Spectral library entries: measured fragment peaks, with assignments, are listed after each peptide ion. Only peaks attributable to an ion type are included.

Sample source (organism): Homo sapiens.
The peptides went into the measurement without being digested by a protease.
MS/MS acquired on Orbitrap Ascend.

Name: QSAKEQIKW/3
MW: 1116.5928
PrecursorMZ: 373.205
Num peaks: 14
159.092 100 W immonium
205.097 31 y1
269.125 14 b3-H2O
333.192 61 y2
416.240 29 y6++
446.276 15 y3
448.255 20 b8-H2O++
527.246 20 b5-NH3
544.272 16 b5
557.306 18 y4-NH3
654.320 25 b6-H2O
655.307 16 b6-NH3
703.377 21 y5
913.509 63 b8
Certainty: 0.99

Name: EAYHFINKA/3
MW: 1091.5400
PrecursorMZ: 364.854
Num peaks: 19
110.071 34 H immonium
120.081 52 F immonium
136.076 100 Y immonium
218.150 10 y2
243.145 10 internal NK
273.135 11 internal YH-CO
285.135 12 internal HF
301.130 43 internal YH
332.193 20 y3
445.277 7 y4
448.198 18 internal YHF
483.199 22 b4-H2O
592.346 18 y5
630.269 10 b5-H2O
712.376 19 y6-NH3
729.410 55 y6
875.446 8 y7-NH3
892.468 23 y7
963.506 8 y8
Certainty: 0.99

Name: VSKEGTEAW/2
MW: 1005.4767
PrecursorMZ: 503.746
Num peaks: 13
159.092 25 W immonium
159.113 11 a2
187.108 10 b2
205.097 56 y1
216.134 9 internal SK
276.135 27 y2
731.363 14 b7
784.384 25 b8-H2O
802.394 45 b8
820.384 57 y7
889.411 17 y8-H2O
907.417 100 y8
1006.487 17 parent
Certainty: 0.99

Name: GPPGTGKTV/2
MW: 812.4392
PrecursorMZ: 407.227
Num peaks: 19
127.087 31 a2
155.082 9 b2
186.124 3 internal GK
201.123 1 y2-H2O
219.133 2 y2
252.134 3 b3
256.129 3 internal PGT
313.151 2 internal PGTG
344.194 1 internal GTGK
347.229 2 y3
404.250 3 y4
441.246 14 internal PGTGK
542.292 3 internal PGTGKT
544.315 2 y6-H2O
562.318 7 y6
641.363 12 y7-H2O
659.372 100 y7
696.370 1 b8
756.424 5 y8
Certainty: 0.99

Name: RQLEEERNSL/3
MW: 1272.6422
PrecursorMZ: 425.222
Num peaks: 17
132.102 9 y1
285.167 58 b2
370.257 25 a3
381.225 7 b3-NH3
398.251 57 b3
471.240 8 b7++
489.276 11 y4
499.299 12 a4
527.295 24 b4
618.321 24 y5
656.336 10 b5
729.351 10 y6-H2O
747.365 47 y6
1055.520 23 b8
1114.560 100 a9
1124.537 17 b9-H2O
1142.559 35 b9
Certainty: 0.99

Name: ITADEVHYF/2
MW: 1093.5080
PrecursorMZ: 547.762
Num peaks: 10
110.071 39 H immonium
120.081 14 F immonium
136.076 53 Y immonium
187.144 51 a2
197.129 9 b2-H2O
215.139 26 b2
466.209 42 y3
809.349 32 y6
880.384 100 y7
981.432 76 y8
Certainty: 0.99